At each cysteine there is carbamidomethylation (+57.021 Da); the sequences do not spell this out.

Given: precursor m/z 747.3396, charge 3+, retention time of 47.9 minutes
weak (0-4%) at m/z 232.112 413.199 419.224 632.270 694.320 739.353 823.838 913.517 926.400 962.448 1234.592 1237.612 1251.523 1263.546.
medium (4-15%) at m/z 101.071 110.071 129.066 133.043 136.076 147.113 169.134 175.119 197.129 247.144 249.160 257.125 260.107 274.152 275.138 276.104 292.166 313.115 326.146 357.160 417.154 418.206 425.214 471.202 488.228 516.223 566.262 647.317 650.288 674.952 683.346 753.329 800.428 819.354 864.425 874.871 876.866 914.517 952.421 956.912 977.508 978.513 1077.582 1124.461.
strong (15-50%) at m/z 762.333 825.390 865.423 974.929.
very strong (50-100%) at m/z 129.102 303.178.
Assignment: YKPVCNQVECHPYFN[+0.9840]QR
Assignment confidence: high, 98%
Bond coverage: 9 of 16 | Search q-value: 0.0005 | Precursor neutral mass: 2238.997 Da
Explained peaks: 303.18 [y2], 825.39 [y6], 974.93 [y15(2+)], 136.08 [imm. Y], 101.07 [imm. Q], 292.17 [b2], 650.29 [y15(3+)], 876.87 [y13(2+)], 110.07 [imm. H], 175.12 [y1], 275.14 [b2-NH3], 357.16 [internal PVC], 471.20 [internal PVCN], 418.21 [y3], 133.04 [imm. C(cam)], 413.20 [y6(2+)], 962.45 [y7], 1251.52 [y9], 926.40 [y14(2+)]

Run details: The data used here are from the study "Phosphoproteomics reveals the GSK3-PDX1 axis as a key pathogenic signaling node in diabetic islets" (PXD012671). The study covers Homo sapiens and Mus musculus. Digestion enzyme: trypsin. Instrument: Q Exactive, HCD.